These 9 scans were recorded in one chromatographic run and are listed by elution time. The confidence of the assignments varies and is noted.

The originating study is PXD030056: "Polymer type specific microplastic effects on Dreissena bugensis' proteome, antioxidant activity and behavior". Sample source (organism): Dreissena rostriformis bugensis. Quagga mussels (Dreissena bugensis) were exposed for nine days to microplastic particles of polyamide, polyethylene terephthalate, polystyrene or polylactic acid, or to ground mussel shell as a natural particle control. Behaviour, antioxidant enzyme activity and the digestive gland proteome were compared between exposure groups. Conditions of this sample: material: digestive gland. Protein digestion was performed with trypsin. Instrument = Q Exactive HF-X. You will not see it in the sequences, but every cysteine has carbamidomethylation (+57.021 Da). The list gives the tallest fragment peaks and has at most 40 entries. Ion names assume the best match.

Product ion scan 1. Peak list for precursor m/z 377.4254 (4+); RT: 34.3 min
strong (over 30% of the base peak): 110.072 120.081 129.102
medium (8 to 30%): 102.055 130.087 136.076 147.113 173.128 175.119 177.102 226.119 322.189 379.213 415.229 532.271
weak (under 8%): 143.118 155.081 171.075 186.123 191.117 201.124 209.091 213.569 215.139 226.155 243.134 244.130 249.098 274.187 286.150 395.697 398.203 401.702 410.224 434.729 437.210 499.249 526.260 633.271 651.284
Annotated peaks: none
Leading candidate: unassigned

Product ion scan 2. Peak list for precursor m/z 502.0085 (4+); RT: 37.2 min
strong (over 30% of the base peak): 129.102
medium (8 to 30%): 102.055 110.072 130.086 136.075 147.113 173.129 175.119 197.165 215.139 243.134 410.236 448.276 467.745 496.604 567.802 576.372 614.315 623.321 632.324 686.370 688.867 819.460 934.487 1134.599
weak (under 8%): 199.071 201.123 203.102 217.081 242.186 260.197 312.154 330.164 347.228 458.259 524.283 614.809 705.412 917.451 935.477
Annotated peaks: none
Leading candidate: no reliable match
Several fragments fit a peptide of similar m/z: KIESIDNEKTSLK, charge 3, m/z 502.28; its peaks: 147.113 = y1, 242.186 = b2, 260.197 = y2, 347.228 = y3, 448.276 = y4, 458.259 = b4, 576.372 = y5, 686.370 = b6, 705.412 = y6, 819.460 = y7, 934.487 = y8, 1134.599 = y10

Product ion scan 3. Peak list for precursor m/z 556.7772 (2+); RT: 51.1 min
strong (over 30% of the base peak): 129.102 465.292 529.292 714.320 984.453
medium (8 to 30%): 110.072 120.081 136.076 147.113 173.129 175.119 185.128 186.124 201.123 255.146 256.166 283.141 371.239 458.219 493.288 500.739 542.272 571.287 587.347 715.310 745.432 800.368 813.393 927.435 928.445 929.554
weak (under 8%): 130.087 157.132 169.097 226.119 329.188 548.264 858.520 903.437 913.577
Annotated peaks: 147.113 = y1, 571.287 = y4, 984.453 = y7, 542.272 = b4, 129.102 = y1-H2O, 130.087 = y1-NH3, 548.264 = precursor-NH3^2+, 110.072 = immonium H, 120.081 = immonium F, 136.076 = immonium Y
Leading candidate: KEHFFNYK
How sure: tentative

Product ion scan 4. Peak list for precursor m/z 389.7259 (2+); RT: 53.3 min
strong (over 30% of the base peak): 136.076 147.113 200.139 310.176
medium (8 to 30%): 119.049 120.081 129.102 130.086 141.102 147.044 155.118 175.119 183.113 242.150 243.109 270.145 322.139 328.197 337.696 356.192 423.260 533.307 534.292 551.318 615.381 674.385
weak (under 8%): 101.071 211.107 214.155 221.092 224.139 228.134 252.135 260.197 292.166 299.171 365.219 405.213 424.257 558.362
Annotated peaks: 147.113 = y1, 260.197 = y2, 558.362 = y5, 615.381 = y6, 221.092 = b2, 129.102 = y1-H2O, 130.086 = y1-NH3, 243.109 = int. GAN, 299.171 = int. ANL, 356.192 = int. GANL, 136.076 = immonium Y
Leading candidate: YGANLIK
How sure: leaning

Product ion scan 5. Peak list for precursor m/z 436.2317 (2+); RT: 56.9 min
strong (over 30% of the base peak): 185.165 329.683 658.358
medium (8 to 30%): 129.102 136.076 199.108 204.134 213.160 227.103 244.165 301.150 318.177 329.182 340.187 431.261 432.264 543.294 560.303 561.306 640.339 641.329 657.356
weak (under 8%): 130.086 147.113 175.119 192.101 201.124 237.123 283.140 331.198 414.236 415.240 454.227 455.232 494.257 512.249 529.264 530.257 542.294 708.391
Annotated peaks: none
Leading candidate: unidentified

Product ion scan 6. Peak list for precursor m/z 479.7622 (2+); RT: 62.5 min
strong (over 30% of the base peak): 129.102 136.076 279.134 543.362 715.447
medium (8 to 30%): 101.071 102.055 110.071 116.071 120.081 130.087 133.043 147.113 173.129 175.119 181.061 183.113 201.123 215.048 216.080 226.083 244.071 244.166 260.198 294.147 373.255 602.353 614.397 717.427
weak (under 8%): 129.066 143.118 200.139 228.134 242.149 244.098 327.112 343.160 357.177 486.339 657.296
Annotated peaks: 147.113 = y1, 260.198 = y2, 602.353 = y5, 715.447 = y6, 357.177 = b3, 129.102 = y1-H2O, 130.087 = y1-NH3, 226.083 = b2-H2O, 102.055 = a1, 343.160 = int. NEV
Leading candidate: ENINEVLK
How sure: leaning

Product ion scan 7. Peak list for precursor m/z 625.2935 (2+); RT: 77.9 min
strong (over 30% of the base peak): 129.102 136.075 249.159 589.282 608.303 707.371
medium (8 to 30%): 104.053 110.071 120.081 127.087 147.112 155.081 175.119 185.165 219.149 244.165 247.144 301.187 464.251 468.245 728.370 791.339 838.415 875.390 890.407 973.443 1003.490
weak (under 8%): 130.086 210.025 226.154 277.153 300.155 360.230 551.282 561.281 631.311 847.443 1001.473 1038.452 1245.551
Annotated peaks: 147.112 = y1, 468.245 = y4, 973.443 = y9, 277.153 = b2, 129.102 = y1-H2O, 130.086 = y1-NH3, 249.159 = a2, 104.053 = immonium M, 120.081 = immonium F, 136.075 = immonium Y
Leading candidate: YLGGPM[+15.9949]FYASK
How sure: doubtful
Likely also present: VFLVSDPDTEK, charge 2, m/z 625.32; its peaks: 247.144 = b2, 360.230 = b3, 589.282 = y5, 791.339 = y7, 890.407 = y8, 1003.490 = y9

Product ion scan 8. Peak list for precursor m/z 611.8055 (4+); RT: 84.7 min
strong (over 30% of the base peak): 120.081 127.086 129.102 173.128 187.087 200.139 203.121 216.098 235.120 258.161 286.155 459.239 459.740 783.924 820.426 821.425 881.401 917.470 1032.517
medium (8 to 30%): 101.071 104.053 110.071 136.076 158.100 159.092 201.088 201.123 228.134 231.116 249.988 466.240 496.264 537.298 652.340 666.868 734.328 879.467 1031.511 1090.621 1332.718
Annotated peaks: 466.240 = y4, 652.340 = y6, 879.467 = y8, 1332.718 = y12, 666.868 = y12^2+, 783.924 = y14^2+, 231.116 = b2, 203.121 = a2, 228.134 = int. VGA, 104.053 = immonium M, 110.071 = immonium H, 120.081 = immonium F, 136.076 = immonium Y
Leading candidate: MVAEFNADPHPEKVNLSVGAYR
How sure: fairly confident

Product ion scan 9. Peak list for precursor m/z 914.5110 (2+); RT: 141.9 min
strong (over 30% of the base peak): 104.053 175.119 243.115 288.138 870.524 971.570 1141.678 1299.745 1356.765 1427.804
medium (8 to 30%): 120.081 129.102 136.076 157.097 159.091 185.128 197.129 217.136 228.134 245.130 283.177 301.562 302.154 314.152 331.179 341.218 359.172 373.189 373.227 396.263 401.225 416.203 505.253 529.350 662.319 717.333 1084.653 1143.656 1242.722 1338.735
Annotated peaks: none
Leading candidate: no reliable match